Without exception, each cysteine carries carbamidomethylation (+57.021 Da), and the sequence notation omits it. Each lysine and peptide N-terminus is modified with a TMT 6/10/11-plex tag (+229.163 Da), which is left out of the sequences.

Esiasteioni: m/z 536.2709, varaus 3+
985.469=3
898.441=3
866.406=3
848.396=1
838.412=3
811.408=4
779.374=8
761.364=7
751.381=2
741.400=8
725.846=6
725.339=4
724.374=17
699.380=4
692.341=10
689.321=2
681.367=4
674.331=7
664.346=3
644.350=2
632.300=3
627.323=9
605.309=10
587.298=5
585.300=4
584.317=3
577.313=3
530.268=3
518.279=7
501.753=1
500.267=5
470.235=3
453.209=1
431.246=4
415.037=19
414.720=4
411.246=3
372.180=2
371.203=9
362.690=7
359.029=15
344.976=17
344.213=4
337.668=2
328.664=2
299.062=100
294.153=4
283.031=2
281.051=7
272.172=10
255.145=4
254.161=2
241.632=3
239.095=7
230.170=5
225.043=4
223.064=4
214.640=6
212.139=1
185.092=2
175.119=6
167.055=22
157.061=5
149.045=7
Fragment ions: 175.119 [y1], 272.172 [y2], 214.640 [y3++], 644.350 [y5], 741.400 [y6], 371.203 [y6++], 414.720 [y7++], 501.753 [y9++], 632.300 [y12++], 344.213 [b1], 431.246 [b2], 518.279 [b3], 605.309 [b4], 692.341 [b5], 779.374 [b6], 866.406 [b7], 254.161 [y2-H2O], 255.145 [y2-NH3], 411.246 [y3-NH3], 627.323 [y5-NH3], 724.374 [y6-NH3], 362.690 [y6-NH3++], 811.408 [y7-NH3], 898.441 [y8-NH3], 985.469 [y9-NH3], 500.267 [b3-H2O], 587.298 [b4-H2O], 674.331 [b5-H2O], 761.364 [b6-H2O], 848.396 [b7-H2O], 577.313 [a4], 664.346 [a5], 751.381 [a6], 838.412 [a7], 530.268 [precursor-H2O+++], 470.235 [int(PSER)], 230.170 [cleaved tag]
Ranked matches: {"NSSSSSSPSERPR": "99%"}
Mods: only the fixed ones | Calculated mass: 1605.7910 Da | Mass error: -0.1 ppm | Intensity explained: 44% | Cleavages seen: 11 of 12 | Neutral mass: 1605.791 Da

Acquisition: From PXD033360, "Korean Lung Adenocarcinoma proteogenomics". The sample was sourced from Homo sapiens. Recorded for this sample: material: lung tissue; clinical group: never-smoker lung adenocarcinoma without EGFR or ALK alteration; extract: tryptic peptides, high-pH reversed-phase fraction, global proteome; fraction: 10. The peptides result from digestion with trypsin. Spectra from Q Exactive, fragmentation method HCD.